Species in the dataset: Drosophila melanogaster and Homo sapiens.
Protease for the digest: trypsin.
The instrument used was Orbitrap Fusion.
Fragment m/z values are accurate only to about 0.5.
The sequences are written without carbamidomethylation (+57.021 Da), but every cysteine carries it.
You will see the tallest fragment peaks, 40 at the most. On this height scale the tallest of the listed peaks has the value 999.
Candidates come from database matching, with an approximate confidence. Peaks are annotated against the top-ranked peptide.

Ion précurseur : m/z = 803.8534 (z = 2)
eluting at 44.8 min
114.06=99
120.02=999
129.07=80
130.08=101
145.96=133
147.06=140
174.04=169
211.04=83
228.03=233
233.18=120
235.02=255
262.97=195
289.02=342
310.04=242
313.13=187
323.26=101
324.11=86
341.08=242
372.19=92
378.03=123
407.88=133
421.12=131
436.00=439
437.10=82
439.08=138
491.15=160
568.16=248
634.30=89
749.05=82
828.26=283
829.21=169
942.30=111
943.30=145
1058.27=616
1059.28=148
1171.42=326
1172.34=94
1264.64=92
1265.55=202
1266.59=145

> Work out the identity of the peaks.
120.02: immonium F, 129.07: y1-H2O, 145.96: a1, 147.06: y1, 174.04: b1, 289.02: b2, 310.04: y2, 421.12: y3-H2O, 436.00: b3, 437.10: b3 M+1, 439.08: y3, 568.16: y4, 828.26: y6, 829.21: y6 M+1, 943.30: y7, 1058.27: y8, 1059.28: y8 M+1, 1171.42: y9, 1172.34: y9 M+1

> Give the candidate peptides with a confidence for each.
{"(ac)-MDFIDDFIEEYK": "99%"}

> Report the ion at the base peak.
m/z 120.02 = immonium F; the immonium ion of phenylalanine.